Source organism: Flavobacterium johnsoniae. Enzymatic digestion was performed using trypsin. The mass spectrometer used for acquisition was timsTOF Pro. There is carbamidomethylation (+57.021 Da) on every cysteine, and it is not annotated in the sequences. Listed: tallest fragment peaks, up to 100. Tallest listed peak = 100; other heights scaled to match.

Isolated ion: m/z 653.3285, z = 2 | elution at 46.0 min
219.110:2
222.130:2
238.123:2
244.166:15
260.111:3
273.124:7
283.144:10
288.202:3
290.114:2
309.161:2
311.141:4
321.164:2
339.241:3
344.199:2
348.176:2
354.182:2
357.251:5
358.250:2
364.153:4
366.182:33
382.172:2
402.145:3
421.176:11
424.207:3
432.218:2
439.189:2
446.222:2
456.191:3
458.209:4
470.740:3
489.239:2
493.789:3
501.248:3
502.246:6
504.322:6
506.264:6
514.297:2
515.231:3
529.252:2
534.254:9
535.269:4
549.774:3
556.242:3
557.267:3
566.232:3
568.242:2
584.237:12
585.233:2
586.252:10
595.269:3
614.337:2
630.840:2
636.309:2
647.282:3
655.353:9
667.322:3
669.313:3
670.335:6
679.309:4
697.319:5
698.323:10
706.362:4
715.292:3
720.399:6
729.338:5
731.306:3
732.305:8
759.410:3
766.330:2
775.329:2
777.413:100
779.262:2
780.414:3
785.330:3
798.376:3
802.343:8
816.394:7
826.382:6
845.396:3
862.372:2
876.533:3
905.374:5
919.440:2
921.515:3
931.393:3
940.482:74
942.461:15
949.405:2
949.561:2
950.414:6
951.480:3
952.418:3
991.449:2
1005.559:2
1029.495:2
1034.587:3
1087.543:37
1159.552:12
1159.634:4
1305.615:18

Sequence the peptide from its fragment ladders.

Precursor m/z 653.3285 at 2+ works out to 1304.642 Da neutral mass.

From the C-terminus, the y series, with water plus one proton (19.018) as its origin:
y2 244.166: +225.148 = possibly K + P (order not shown)
y3 357.251: +113.085 = L/I
y4 504.322: +147.071 = F
y6 720.399: +216.077 = possibly D + T, or E + S (order not shown)
y7 777.413: +57.014 = G
y8 940.482: +163.069 = Y
y9 1087.543: +147.061 = F
How far from the last y ion to MH+? 218.11 = possibly A + F (order not shown)

In the b series, reading runs from the N-terminus and begins at a proton (1.007):
b2 219.110: +218.103 = possibly A + F (order not shown)
b3 366.182: +147.072 = F
b4 529.252: +163.070 = Y
b 802.343: +273.091 = a gap that this step does not resolve
b 949.405: +147.062 = F
b 1159.552: +210.147 = possibly L/I + P (order not shown)
Whole peptide (MH+, less water) minus the last b ion: 128.09 = K

Given the precursor mass, the b ion at 1159.552 and the y ion at 244.166 break bonds that are 97.06 apart: P

So far the sequence reads [218.103 Da]FYG[216.077 Da]FLPK, with masses in place of the unread parts. Any L could be I.

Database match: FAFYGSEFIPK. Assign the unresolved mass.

Gap 218.103 -> FA (218.106)
Gap 216.077 -> SE (216.075)
Whole peptide: calculated 1304.644 Da, measured 1304.642.

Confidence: 99%
Annotation:
| m/z | ion |
|---|---|
| 219.11 | b2 |
| 244.17 | y2 |
| 283.14 | int(FY-CO) |
| 311.14 | int(FY) |
| 339.24 | y3-H2O |
| 348.18 | b3-H2O |
| 357.25 | y3 |
| 364.15 | int(SEF) |
| 366.18 | b3 |
| 421.18 | int(GSEF) |
| 470.74 | y8++ |
| 501.25 | a4 |
| 504.32 | y4 |
| 529.25 | b4 |
| 535.27 | y9-H2O++ |
| 720.40 | y6 |
| 759.41 | y7-H2O |
| 777.41 | y7 |
| 802.34 | b7 |
| 931.39 | b8-H2O |
| 940.48 | y8 |
| 949.41 | b8 |
| 1087.54 | y9 |
| 1159.55 | b10 |